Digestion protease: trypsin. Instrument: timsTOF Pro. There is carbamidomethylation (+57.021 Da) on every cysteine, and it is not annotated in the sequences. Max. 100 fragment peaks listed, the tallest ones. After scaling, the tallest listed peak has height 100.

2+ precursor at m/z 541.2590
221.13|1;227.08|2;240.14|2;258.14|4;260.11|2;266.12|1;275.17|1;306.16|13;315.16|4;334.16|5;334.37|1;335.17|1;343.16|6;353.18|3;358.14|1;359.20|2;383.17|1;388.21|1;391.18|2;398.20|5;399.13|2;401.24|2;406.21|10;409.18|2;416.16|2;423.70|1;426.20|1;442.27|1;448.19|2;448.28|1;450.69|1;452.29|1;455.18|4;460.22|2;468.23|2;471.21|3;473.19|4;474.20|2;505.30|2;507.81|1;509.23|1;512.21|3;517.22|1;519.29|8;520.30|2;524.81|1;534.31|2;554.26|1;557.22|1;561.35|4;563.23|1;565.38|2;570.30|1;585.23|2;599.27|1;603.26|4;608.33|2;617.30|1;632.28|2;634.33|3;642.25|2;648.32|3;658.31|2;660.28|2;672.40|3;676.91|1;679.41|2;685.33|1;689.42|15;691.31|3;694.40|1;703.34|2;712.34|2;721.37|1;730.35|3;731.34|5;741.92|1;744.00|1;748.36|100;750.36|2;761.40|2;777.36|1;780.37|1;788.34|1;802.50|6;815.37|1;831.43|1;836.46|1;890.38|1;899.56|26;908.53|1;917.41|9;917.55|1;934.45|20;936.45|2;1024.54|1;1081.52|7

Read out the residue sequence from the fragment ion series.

Precursor record: m/z 541.2590 | charge 2+ | neutral mass 1080.503 Da.

y ions: C-terminus first, starting mass water plus a proton (19.018):
y2 275.17: +256.15 = perhaps K + Q (order unknown)
y3 406.21: +131.04 = M
y4 519.29: +113.08 = L/I
y5 634.33: +115.04 = D
y? 748.36: +114.03 = a mass that would fit N, or G + G
y? 934.45: +186.09 = W
The last y ion falls 147.06 short of MH+, which corresponds to F

b ladder, read from the N-terminal end, beginning with a proton (1.007):
b2 334.16: +333.15 = perhaps F + W (order unknown)
b3 391.18: +57.02 = G
b5 563.23: +172.05 = perhaps D + G (order unknown)

Across the two ladders, b 391.18 to the complement of y 634.33: 57.01 = G

From these steps alone: FWGGDLM[256.15 Da]. Any L could be I.

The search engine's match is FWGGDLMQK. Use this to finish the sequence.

256.15 Da is QK, whose residues add up to 256.154.
Its calculated mass is 1080.506 Da, and the precursor gives 1080.503.

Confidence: 0.99
Interpreted peaks:
  258.14 y(2)-NH3
  275.17 y(2)
  306.16 a(2)
  334.16 b(2)
  391.18 b(3)
  406.21 y(3)
  519.29 y(4)
  563.23 b(5)
  617.30 y(5)-NH3
  634.33 y(5)
  658.31 b(6)-H2O
  730.35 y(7)-H2O
  731.34 y(7)-NH3
  748.36 y(7)
  917.41 b(8)-H2O
  934.45 y(8)
  1081.52 precursor